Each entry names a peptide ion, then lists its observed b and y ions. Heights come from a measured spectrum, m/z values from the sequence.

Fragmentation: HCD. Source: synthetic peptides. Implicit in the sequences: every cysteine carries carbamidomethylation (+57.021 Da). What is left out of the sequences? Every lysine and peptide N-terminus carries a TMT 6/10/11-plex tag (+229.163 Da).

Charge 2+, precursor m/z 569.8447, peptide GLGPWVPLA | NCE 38
x=203.139 y=18 <y2>
x=287.192 y=6 <b1>
x=300.192 y=72 <y3>
x=399.260 y=2 <y4>
x=400.276 y=15 <b2>
x=457.297 y=38 <b3>
x=554.350 y=8 <b4>
x=740.429 y=100 <b5>
x=839.498 y=42 <b6>

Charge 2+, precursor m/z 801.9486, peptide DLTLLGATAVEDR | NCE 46
x=175.119 y=84 <y1>
x=290.146 y=32 <y2>
x=345.197 y=100 <b1>
x=419.188 y=4 <y3>
x=458.281 y=34 <b2>
x=518.257 y=4 <y4>
x=559.329 y=52 <b3>
x=589.294 y=5 <y5>
x=672.413 y=40 <b4>
x=690.342 y=2 <y6>
x=761.379 y=2 <y7>
x=785.497 y=11 <b5>
x=818.400 y=6 <y8>
x=842.518 y=14 <b6>
x=913.556 y=5 <b7>
x=931.484 y=4 <y9>
x=1014.603 y=1 <b8>
x=1044.568 y=2 <y10>
x=1145.616 y=2 <y11>
x=1258.700 y=3 <y12>

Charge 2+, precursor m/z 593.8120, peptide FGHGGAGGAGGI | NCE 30
x=132.102 y=5 <y1>
x=189.123 y=6 <y2>
x=246.145 y=7 <y3>
x=317.182 y=3 <y4>
x=374.203 y=3 <y5>
x=377.239 y=2 <b1>
x=378.703 y=14 <b6++>
x=407.214 y=20 <b7++>
x=431.225 y=6 <y6>
x=434.260 y=3 <b2>
x=435.725 y=100 <b8++>
x=471.243 y=75 <b9++>
x=499.754 y=67 <b10++>
x=502.262 y=2 <y7>
x=528.265 y=60 <b11++>
x=559.283 y=1 <y8>
x=571.319 y=17 <b3>
x=616.305 y=4 <y9>
x=628.340 y=5 <b4>
x=685.362 y=6 <b5>
x=756.399 y=9 <b6>
x=813.421 y=6 <b7>
x=870.442 y=4 <b8>
x=941.479 y=4 <b9>
x=998.501 y=2 <b10>
x=1055.522 y=2 <b11>

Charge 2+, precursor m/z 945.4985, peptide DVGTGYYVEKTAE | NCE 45
x=345.197 y=100 <b1>
x=444.266 y=15 <b2>
x=501.287 y=14 <b3>
x=602.335 y=8 <b4>
x=659.356 y=17 <b5>
x=677.403 y=5 <y4>
x=806.446 y=2 <y5>
x=822.419 y=14 <b6>
x=905.514 y=1 <y6>
x=985.483 y=7 <b7>
x=1084.551 y=2 <b8>
x=1213.594 y=2 <b9>

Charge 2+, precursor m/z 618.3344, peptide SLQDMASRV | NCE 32
x=118.086 y=1 <y1>
x=317.202 y=15 <b1>
x=361.219 y=2 <y3>
x=430.286 y=10 <b2>
x=432.257 y=2 <y4>
x=558.345 y=12 <b3>
x=559.795 y=36 <b8++>
x=563.297 y=79 <y5>
x=673.372 y=100 <b4>
x=678.324 y=6 <y6>
x=804.412 y=15 <b5>
x=806.383 y=8 <y7>
x=875.449 y=15 <b6>
x=919.467 y=8 <y8>
x=962.481 y=6 <b7>

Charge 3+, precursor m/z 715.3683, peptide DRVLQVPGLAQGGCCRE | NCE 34
x=148.060 y=5 <y1>
x=251.153 y=14 <b2++>
x=300.687 y=3 <b3++>
x=304.162 y=4 <y2>
x=345.197 y=17 <b1>
x=357.229 y=10 <b4++>
x=421.258 y=100 <b5++>
x=464.192 y=7 <y3>
x=469.184 y=1 <y8++>
x=470.793 y=44 <b6++>
x=501.298 y=3 <b2>
x=519.319 y=14 <b7++>
x=547.830 y=53 <b8++>
x=600.367 y=3 <b3>
x=602.763 y=23 <y11++>
x=604.372 y=38 <b9++>
x=624.223 y=3 <y4>
x=639.890 y=23 <b10++>
x=681.244 y=9 <y5>
x=703.919 y=13 <b11++>
x=713.451 y=7 <b4>
x=732.430 y=4 <b12++>
x=738.266 y=46 <y6>
x=760.941 y=3 <b13++>
x=841.509 y=27 <b5>
x=866.324 y=25 <y7>
x=900.454 y=5 <y16++>
x=937.361 y=32 <y8>
x=940.578 y=16 <b6>
x=1050.446 y=6 <y9>
x=1094.652 y=8 <b8>
x=1107.467 y=15 <y10>
x=1204.520 y=44 <y11>
x=1207.736 y=2 <b9>
x=1278.773 y=3 <b10>
x=1303.588 y=5 <y12>

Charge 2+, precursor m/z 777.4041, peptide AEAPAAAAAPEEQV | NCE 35
x=118.086 y=3 <y1>
x=246.145 y=12 <y2>
x=301.207 y=8 <b1>
x=375.187 y=8 <y3>
x=430.250 y=25 <b2>
x=501.287 y=60 <b3>
x=598.340 y=7 <b4>
x=601.283 y=47 <y5>
x=669.377 y=33 <b5>
x=672.320 y=6 <y6>
x=740.414 y=48 <b6>
x=811.451 y=67 <b7>
x=882.488 y=100 <b8>
x=953.525 y=98 <b9>
x=1179.621 y=3 <b11>
x=1308.663 y=4 <b12>

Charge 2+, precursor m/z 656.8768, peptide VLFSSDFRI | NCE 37
x=132.102 y=1 <y1>
x=288.203 y=3 <y2>
x=329.239 y=36 <b1>
x=435.271 y=100 <y3>
x=442.323 y=23 <b2>
x=589.391 y=14 <b3>
x=591.329 y=8 <b8++>
x=676.423 y=7 <b4>
x=724.362 y=3 <y6>
x=763.455 y=4 <b5>
x=871.431 y=10 <y7>
x=878.482 y=58 <b6>
x=984.515 y=9 <y8>
x=1025.551 y=3 <b7>

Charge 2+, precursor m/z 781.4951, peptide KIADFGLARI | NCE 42
x=288.203 y=5 <y2>
x=359.240 y=4 <y3>
x=517.326 y=12 <b5++>
x=529.346 y=6 <y5>
x=545.837 y=59 <b6++>
x=587.428 y=33 <b1>
x=602.379 y=20 <b7++>
x=637.897 y=11 <b8++>
x=676.414 y=100 <y6>
x=700.512 y=9 <b2>
x=715.948 y=6 <b9++>
x=771.549 y=7 <b3>
x=791.441 y=3 <y7>
x=862.478 y=11 <y8>
x=886.576 y=51 <b4>
x=975.562 y=5 <y9>
x=1033.645 y=3 <b5>
x=1090.666 y=14 <b6>
x=1203.750 y=5 <b7>

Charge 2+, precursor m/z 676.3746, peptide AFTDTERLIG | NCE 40
x=189.123 y=13 <y2>
x=301.207 y=57 <b1>
x=302.207 y=8 <y3>
x=448.276 y=32 <b2>
x=458.309 y=39 <y4>
x=525.775 y=61 <b7++>
x=526.275 y=29 <y9++>
x=549.323 y=21 <b3>
x=582.317 y=7 <b8++>
x=587.351 y=9 <y5>
x=638.859 y=7 <b9++>
x=664.350 y=100 <b4>
x=688.399 y=87 <y6>
x=765.398 y=29 <b5>
x=803.426 y=7 <y7>
x=894.441 y=25 <b6>
x=904.473 y=15 <y8>
x=1051.542 y=17 <y9>

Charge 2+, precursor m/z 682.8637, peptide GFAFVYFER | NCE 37
x=175.119 y=93 <y1>
x=287.192 y=20 <b1>
x=304.162 y=7 <y2>
x=434.260 y=19 <b2>
x=451.230 y=8 <y3>
x=466.237 y=1 <y7++>
x=505.297 y=39 <b3>
x=614.293 y=12 <y4>
x=652.366 y=98 <b4>
x=713.362 y=10 <y5>
x=751.434 y=100 <b5>
x=860.430 y=13 <y6>
x=914.497 y=54 <b6>
x=931.467 y=18 <y7>
x=1061.566 y=11 <b7>
x=1078.536 y=13 <y8>
x=1190.608 y=19 <b8>

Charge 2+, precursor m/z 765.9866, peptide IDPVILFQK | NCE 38
x=343.254 y=21 <b1>
x=376.276 y=19 <y1>
x=458.281 y=100 <b2>
x=504.334 y=14 <y2>
x=555.334 y=4 <b3>
x=651.403 y=17 <y3>
x=654.402 y=11 <b4>
x=764.487 y=14 <y4>
x=767.486 y=12 <b5>
x=877.571 y=7 <y5>
x=880.570 y=7 <b6>
x=976.639 y=1 <y6>
x=1027.639 y=3 <b7>
x=1073.692 y=23 <y7>
x=1155.698 y=1 <b8>
x=1188.719 y=6 <y8>